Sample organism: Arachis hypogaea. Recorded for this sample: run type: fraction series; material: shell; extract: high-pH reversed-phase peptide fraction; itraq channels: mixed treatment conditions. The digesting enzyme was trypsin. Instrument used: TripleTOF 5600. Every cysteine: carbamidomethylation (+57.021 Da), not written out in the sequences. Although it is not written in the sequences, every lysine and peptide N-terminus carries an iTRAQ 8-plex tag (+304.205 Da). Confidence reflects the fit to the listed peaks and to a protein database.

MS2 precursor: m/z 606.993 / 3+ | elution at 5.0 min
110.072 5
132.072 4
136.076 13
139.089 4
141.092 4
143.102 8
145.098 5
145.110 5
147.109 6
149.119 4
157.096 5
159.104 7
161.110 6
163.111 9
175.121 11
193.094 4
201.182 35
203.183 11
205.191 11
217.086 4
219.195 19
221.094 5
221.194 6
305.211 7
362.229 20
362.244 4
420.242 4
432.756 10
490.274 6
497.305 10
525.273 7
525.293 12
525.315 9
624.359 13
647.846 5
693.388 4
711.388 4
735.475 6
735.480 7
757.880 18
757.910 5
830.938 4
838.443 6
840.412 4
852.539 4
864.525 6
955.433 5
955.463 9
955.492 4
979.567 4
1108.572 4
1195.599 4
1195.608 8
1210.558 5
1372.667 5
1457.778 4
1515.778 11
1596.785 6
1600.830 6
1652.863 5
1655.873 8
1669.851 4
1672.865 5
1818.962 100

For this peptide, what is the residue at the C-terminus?
R, that is, arginine.

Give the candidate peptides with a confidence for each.
GYVSEDEAGKR - firm

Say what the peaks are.
175.121 -> y1+, 735.480 -> y4+, 864.525 -> y5+, 432.756 -> y5++, 490.274 -> y6++, 1108.572 -> y7+, 1195.608 -> y8+, 647.846 -> y9++, 1457.778 -> y10+, 362.229 -> b1+, 525.293 -> b2+, 624.359 -> b3+, 711.388 -> b4+, 955.463 -> b6+, 693.388 -> b4-H2O+, 497.305 -> a2+, 1818.962 -> parent+, 136.076 -> imm. Y, 305.211 -> cleaved tag

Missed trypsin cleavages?
Cleavage was missed after K10, for a total of 1.

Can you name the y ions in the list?
y1, y4, y5, y6, y7, y8, y9 and y10.